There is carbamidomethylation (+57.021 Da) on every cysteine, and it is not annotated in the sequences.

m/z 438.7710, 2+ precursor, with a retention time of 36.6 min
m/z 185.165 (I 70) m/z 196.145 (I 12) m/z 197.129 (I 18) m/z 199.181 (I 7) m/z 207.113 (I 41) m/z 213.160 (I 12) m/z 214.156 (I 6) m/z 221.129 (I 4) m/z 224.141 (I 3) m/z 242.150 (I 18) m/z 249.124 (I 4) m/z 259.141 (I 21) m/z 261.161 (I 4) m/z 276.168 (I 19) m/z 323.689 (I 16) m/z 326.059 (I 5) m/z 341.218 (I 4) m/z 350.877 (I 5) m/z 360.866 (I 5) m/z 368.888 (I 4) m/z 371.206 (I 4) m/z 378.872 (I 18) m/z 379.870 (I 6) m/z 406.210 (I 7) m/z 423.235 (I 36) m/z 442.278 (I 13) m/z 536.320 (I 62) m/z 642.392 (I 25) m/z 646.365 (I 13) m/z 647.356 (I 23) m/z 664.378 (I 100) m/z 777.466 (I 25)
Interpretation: VLQLFTR, probability 0.99
Modified residues: none
Precursor error: +5.2 ppm
Share of listed intensity explained: 72%
Backbone bonds with an ion: 5 of 6
Taxon: Homo sapiens
Measured neutral mass: 875.527 Da
Ion assignments:
276.168 y2+ +TR
423.235 y3+ +F
536.320 y4+ +L
664.378 y5+ +Q
777.466 y6+ +L
213.160 b2+ +VL
341.218 b3+ +Q
259.141 y2-NH3+
406.210 y3-NH3+
646.365 y5-H2O+
647.356 y5-NH3+
323.689 y5-H2O++
185.165 a2+
214.156 internal LQ-CO
221.129 internal FT-CO
242.150 internal LQ
249.124 internal FT
261.161 internal LF

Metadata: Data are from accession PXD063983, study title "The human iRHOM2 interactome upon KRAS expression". Sample origin: Homo sapiens. Recorded for this sample: material: cells (anti-HA immunoprecipitate); genotype: HA-iRhom2 wild type; treatment: KRAS G12V expression; medium: DMEM high glucose with 10% FBS; extract: anti-HA pull-down, on-bead tryptic digest. The proteins were cleaved with trypsin. The fragmentation method was HCD, and the measurements were made on Q Exactive.